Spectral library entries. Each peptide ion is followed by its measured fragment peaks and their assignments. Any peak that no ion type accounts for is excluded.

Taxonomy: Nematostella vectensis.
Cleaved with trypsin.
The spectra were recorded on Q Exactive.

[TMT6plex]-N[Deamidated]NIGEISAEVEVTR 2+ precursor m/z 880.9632
102.055  4.8 imm. E, 112.087  5.6 imm. R-NH3, 158.092  5.4 y1-NH3+
175.118  35.5 y1+, 230.169  100.0 tag ion, 259.139  9.9 y2-NH3+
345.196  94.9 b1+, 375.233  11.0 y3+, 459.239  19.7 b2+
544.329  6.6 a3+, 572.323  7.1 b3+, 603.345  13.0 y5+
758.387  11.7 b5+, 871.471  8.6 b6+, 940.492  7.2 b7-H2O+
1003.539  7.9 y9+, 1011.531  4.3 b8-H2O+, 1158.586  13.3 b9+
1189.606  9.6 y11+, 1399.707  4.6 y13-NH3+, 1416.728  20.9 y13+
Reliability: 0.99

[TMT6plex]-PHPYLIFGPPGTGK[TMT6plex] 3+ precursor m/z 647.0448
110.071  26.7 imm. H, 120.080  30.0 imm. F, 136.075  20.2 imm. Y
155.081  15.9 internal GP, 230.169  100.0 tag ion, 233.127  8.0 internal PY-CO
261.122  7.3 internal PY, 281.170  9.4 b3++, 335.705  12.8 y5-H2O++
374.206  6.1 internal PYL, 376.274  65.8 y1+, 433.296  22.3 y2+
436.285  11.1 a2+, 464.280  59.1 b2+, 534.343  13.9 y3+
591.363  23.6 y4+, 688.416  98.8 y5+, 696.399  83.2 a4+
724.395  92.2 b4+, 785.468  94.7 y6+, 809.483  37.1 a5+
837.479  90.9 b5+, 842.487  14.1 y7+, 922.564  7.5 a6+
950.560  24.8 b6+, 989.553  6.8 y8+, 1097.623  6.8 b7+
1154.649  7.0 b8+
Reliability: 0.99

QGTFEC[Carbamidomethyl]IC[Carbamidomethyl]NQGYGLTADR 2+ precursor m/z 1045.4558
101.071  7.9 a1+, 102.055  6.6 imm. E, 112.087  6.6 imm. R-NH3
120.081  100.0 imm. F, 133.043  12.5 imm. C(cam), 158.092  12.6 a2+
168.076  14.7 b2-H2O+, 175.118  91.0 y1+, 186.087  17.8 b2+
221.128  11.6 internal TF-CO, 249.123  11.4 internal TF, 269.124  23.1 b3-H2O+
272.069  6.9 internal EC[Carbamidomethyl]-H2O, 275.080  5.7 internal C[Carbamidomethyl]N, 277.118  23.7 internal FE
287.134  15.0 b3+, 290.080  8.2 internal EC[Carbamidomethyl], 290.145  11.0 y2+
361.182  20.1 y3+, 378.166  6.0 internal TFE, 416.194  6.0 b4-H2O+
417.175  23.1 b4-NH3+, 437.149  8.1 internal FEC[Carbamidomethyl], 462.230  22.8 y4+
545.234  10.2 b5-H2O+, 546.217  13.7 b5-NH3+, 575.312  6.2 y5+
632.334  28.7 y6+, 705.262  5.6 b6-H2O+, 795.397  10.5 y7+
852.418  36.2 y8+, 963.450  8.6 y9-NH3+, 980.477  13.2 y9+
1036.949  13.3 prec-NH3++, 1077.489  5.2 y10-NH3+, 1094.519  20.7 y10+
1237.530  10.6 y11-NH3+, 1254.551  41.1 y11+, 1367.636  12.1 y12+
1527.663  15.8 y13+, 1656.700  6.2 y14+
Reliability: 0.99